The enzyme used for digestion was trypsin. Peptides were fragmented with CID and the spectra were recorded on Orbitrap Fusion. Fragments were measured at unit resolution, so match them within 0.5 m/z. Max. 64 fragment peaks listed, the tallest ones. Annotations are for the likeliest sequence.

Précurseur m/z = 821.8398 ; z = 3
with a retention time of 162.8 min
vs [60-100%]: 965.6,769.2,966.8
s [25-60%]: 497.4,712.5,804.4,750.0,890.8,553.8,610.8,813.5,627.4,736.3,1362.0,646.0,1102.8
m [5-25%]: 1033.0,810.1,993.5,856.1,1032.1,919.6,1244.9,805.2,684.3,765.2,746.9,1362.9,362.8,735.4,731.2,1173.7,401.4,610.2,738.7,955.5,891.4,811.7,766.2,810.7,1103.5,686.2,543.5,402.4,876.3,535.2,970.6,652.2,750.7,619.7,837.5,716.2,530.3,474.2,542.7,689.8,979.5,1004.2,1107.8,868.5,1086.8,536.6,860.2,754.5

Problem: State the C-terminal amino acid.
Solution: Arginine, i.e. R.

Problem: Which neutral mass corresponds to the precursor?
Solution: M = (m/z − 1.00728) × 3 = 2462.498 Da.

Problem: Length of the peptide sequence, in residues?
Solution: The peptide has 23 residues.

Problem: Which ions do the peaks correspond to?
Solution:
401.4 y3
497.4 b9 2+
610.8 b11 2+
627.4 b5
646.0 b12 2+
684.3 y6
736.3 y14 2+
750.0 b14 2+
837.5 b7
868.5 y8
890.8 b17 2+
965.6 y9
966.8 y9 isotope
993.5 b9
1004.2 y20 2+
1032.1 b20 2+
1102.8 y10
1173.7 y11
1244.9 y12
1362.0 b13
1362.9 b13 isotope

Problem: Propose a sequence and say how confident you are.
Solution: [TMT6plex]-AGVVAPLVGLLAAHPALPADLLR [99%]

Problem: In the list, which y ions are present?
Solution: y3, y6, y8, y9, y10, y11, y12, y14 and y20.